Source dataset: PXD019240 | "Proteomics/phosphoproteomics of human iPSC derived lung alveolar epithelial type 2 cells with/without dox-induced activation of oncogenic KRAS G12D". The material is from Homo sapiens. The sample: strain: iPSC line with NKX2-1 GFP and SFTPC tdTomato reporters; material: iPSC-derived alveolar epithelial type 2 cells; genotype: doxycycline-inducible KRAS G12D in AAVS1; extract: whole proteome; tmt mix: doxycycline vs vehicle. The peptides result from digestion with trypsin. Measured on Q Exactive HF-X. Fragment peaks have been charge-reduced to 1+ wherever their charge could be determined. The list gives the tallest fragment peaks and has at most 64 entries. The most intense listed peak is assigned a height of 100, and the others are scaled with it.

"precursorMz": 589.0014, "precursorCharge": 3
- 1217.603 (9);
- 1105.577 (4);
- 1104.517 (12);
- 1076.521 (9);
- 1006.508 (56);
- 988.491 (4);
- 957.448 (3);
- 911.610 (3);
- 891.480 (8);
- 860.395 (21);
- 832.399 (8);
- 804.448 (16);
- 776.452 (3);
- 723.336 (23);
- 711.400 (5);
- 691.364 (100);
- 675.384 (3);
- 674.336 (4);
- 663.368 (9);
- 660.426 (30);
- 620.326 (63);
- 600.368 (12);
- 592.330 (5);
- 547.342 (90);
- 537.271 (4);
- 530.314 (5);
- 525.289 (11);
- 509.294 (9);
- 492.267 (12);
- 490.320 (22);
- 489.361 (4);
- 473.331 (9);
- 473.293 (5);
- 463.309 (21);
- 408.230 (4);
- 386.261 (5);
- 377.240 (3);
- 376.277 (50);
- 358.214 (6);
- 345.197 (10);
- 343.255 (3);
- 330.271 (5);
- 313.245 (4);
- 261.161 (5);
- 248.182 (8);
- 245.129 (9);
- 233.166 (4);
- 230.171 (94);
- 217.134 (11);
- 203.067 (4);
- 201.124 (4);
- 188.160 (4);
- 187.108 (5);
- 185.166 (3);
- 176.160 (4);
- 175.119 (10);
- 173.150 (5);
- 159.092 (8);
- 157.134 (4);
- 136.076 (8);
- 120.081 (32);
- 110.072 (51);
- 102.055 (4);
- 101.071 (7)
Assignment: [TMT6plex]-DFQAISDVIGNK[TMT6plex]
Confidence: very strong
Chemical formula: C73[13C]8H131N17[15N]2O24; Mass error: +0.0 ppm; Matched intensity: 65%; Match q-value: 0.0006; Source protein: REST corepressor 1 (RCOR1, Q9UKL0); Position in protein: 404-415; Taxon: Homo sapiens; Precursor neutral mass: 1763.982 Da; Order not shown by the fragments: none
Labelled peaks:
101.071 Imm-Q
120.081 Imm-F
201.124 internal IS
203.067 internal SD
230.171 tag ion
345.197 b1
376.277 y1
473.293 y2-NH3
490.320 y2
492.267 b2
530.314 y3-NH3
547.342 y3
592.330 a3
620.326 b3
660.426 y4
663.368 a4
674.336 b4-NH3
691.364 b4
776.452 a5
804.448 b5
891.480 b6
988.491 b7-H2O
1006.508 b7
1105.577 b8